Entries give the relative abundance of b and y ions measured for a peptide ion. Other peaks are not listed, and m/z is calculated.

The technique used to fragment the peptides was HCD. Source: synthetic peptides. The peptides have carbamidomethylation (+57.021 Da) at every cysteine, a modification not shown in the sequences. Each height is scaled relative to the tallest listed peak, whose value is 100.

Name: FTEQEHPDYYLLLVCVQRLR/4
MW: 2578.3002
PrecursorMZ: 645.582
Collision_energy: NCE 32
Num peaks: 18
175.119 9 y1+
249.123 12 b2+
465.769 7 y7++
492.707 2 b8++
522.311 13 y8++
578.853 21 y9++
603.334 7 y14+++
635.395 12 y10++
649.021 17 y15+++
716.927 8 y11++
777.735 30 y18+++
798.458 15 y12++
811.418 51 y19+++
855.972 11 y13++
904.498 100 y14++
973.027 16 y15++
1037.549 8 y16++
1101.578 3 y17++

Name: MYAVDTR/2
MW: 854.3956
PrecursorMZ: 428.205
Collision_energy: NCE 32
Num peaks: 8
175.119 15 y1+
276.167 100 y2+
295.111 12 b2+
366.148 5 b3+
391.194 8 y3+
490.262 12 y4+
561.299 68 y5+
724.362 34 y6+

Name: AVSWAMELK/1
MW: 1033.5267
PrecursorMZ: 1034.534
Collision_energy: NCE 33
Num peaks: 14
147.113 16 y1+
171.113 16 b2+
258.145 21 b3+
260.197 53 y2+
389.239 39 y3+
444.224 24 b4+
515.261 60 b5+
520.280 100 y4+
591.317 75 y5+
646.302 26 b6+
775.344 28 b7+
777.396 44 y6+
864.428 65 y7+
888.428 11 b8+

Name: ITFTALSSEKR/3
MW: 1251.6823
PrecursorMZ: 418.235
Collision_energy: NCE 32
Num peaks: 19
175.119 23 y1+
215.139 17 b2+
260.148 1 y4++
303.214 28 y2+
303.664 7 y5++
360.206 16 y6++
395.725 15 y7++
432.257 5 y3+
446.248 23 y8++
519.289 24 y4+
519.783 8 y9++
534.292 1 b5+
539.793 1 b10++
570.306 6 y10++
606.321 100 y5+
719.405 60 y6+
790.442 71 y7+
891.489 59 y8+
1038.558 1 y9+

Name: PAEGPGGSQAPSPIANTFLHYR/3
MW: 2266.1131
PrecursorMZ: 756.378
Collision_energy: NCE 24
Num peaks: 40
169.097 34 b2+
175.119 14 y1+
238.124 5 y3++
298.140 37 b3+
338.182 21 y2+
355.161 29 b4+
368.200 5 y5++
418.724 7 y6++
475.241 29 y3+
475.746 12 y7++
509.235 6 b6+
511.264 30 y8++
566.257 7 b7+
588.325 21 y4+
616.333 100 y10++
653.289 7 b8+
708.375 75 y12++
735.394 33 y5+
743.894 25 y13++
781.348 26 b9+
836.441 19 y6+
851.439 9 y15++
852.385 75 b10+
879.950 11 y16++
908.460 5 y17++
950.484 44 y7+
956.987 37 y18++
965.476 8 b20++
985.498 41 y19++
1021.521 54 y8+
1036.469 50 b12+
1047.008 5 b21++
1050.019 16 y20++
1085.537 6 y21++
1134.605 13 y9+
1231.658 21 y10+
1246.606 10 b14+
1317.643 5 b15+
1318.690 11 y11+
1415.743 17 y12+